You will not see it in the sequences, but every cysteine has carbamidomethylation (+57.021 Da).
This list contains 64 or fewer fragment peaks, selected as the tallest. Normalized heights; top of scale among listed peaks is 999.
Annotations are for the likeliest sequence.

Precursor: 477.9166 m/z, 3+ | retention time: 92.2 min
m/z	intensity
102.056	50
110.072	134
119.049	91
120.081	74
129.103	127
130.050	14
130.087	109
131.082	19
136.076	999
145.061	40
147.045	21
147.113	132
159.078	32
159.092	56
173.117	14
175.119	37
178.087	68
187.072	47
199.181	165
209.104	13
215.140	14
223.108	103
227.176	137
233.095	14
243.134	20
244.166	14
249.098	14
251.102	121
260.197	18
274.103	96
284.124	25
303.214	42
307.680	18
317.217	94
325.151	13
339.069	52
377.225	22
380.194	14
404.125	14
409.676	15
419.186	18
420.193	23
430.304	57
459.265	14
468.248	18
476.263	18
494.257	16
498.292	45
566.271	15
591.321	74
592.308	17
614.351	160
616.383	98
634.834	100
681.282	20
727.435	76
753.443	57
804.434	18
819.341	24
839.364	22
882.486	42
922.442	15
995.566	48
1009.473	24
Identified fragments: 136.076: imm. Y, 110.072: imm. H, 147.113: y1, 129.103: y1-H2O, 251.102: b2, 130.087: y1-NH3, 223.108: a2, 634.834: y11^2, 616.383: y5, 274.103: internal SGE, 317.217: y3, 591.321: y10^2, 430.304: y4, 753.443: y6, 159.092: imm. W, 102.056: imm. E, 995.566: y8, 187.072: internal GE, 498.292: y8^2, 882.486: y7, 145.061: internal SG, 159.078: internal GE-CO, 377.225: y6^2, 243.134: internal EL, 260.197: y2, 566.271: internal LEHW, 215.140: internal EL-CO, 233.095: b2-H2O, 380.194: internal LEH
First choice: YSGELEHWIGLK
Est. probability: 99%
Monoisotopic mass: 1430.7194 Da | Intensity explained: 67% | From protein: Early activation antigen CD69 (Cd69, P37217) | Taxon: Mus musculus | Stretches of unproven order: G3-E4

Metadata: Material from Mus musculus was analysed. Conditions of this sample: strain: EL4; tumor type: T cell lymphoma; extract: membrane-enriched fraction. Enzymatic digestion was performed using trypsin. Spectra were acquired by HCD fragmentation; the instrument was Q Exactive.